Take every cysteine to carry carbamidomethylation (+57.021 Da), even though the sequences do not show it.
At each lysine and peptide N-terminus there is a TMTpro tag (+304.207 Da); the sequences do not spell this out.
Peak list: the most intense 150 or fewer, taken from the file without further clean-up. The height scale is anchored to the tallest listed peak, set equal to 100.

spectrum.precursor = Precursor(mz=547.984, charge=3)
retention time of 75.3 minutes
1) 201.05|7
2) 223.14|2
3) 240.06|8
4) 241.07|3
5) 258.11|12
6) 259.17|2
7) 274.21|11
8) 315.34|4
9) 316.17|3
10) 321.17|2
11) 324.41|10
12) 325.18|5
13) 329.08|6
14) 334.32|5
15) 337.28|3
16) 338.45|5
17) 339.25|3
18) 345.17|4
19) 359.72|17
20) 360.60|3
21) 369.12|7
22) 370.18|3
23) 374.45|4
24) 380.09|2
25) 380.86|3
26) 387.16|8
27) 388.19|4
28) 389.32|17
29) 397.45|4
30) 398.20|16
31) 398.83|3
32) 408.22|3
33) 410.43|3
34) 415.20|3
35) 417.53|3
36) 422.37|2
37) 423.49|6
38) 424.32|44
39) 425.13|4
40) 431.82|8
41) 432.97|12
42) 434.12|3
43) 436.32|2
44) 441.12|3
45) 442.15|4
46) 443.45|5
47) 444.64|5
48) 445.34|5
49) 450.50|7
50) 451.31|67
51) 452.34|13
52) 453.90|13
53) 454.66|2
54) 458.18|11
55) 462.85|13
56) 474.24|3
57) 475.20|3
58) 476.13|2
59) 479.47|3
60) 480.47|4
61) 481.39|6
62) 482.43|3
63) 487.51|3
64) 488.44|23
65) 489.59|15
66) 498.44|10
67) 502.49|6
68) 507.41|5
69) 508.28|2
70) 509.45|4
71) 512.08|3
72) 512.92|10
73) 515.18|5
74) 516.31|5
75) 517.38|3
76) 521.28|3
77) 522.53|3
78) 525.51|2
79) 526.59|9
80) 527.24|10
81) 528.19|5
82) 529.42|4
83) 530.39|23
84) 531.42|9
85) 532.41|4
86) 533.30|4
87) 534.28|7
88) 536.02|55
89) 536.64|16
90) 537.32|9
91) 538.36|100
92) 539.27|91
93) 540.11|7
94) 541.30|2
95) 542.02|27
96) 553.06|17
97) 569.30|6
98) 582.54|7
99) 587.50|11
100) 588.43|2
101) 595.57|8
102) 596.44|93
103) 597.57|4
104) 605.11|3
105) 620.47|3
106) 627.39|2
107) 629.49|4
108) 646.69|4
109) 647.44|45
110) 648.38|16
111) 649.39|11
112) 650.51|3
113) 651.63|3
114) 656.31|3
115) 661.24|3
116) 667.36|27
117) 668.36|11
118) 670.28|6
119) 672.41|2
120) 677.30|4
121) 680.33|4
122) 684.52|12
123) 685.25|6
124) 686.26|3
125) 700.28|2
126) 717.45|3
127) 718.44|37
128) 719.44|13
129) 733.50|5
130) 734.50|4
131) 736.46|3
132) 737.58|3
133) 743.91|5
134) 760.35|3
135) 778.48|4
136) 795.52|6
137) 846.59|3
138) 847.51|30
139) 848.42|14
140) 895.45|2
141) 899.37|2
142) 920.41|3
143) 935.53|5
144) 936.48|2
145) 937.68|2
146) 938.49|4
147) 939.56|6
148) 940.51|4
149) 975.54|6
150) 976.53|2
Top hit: QTIAEQESK
Est. probability: 0.99
Bond coverage: 7 of 8
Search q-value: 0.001
Observed mass: 1640.930 Da
Residues the ladder does not order: Q1-T2
Labelled peaks: {"359.72": "b4²⁺", "398.20": "y4²⁺", "424.32": "b5²⁺", "451.31": "y1", "452.34": "y1 iso1", "453.90": "y5-H2O²⁺", "462.85": "y5²⁺", "488.44": "b6²⁺", "498.44": "y6²⁺", "534.28": "b2", "538.36": "y2", "542.02": "prec-H2O³⁺", "553.06": "b7²⁺", "587.50": "b8-H2O²⁺", "596.44": "b8²⁺", "647.44": "b3", "648.38": "b3 iso1", "667.36": "y3", "668.36": "y3 iso1", "718.44": "b4", "719.44": "b4 iso1", "795.52": "y4", "847.51": "b5", "848.42": "b5 iso1", "975.54": "b6", "976.53": "b6 iso1"}

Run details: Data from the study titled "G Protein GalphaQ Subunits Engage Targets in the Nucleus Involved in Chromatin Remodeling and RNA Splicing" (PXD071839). The material is from Homo sapiens. Recorded for this sample: strain: HEK293A; material: cells; extract: streptavidin pulldown of biotinylated proteins; multiplexed conditions: Galphaq(Q209L)-TurboID, Galphaq(wild type)-TurboID, TurboID-CaaX control. The digesting enzyme was trypsin. Acquired on Orbitrap Fusion with CID. Fragment tolerance: 0.5 m/z.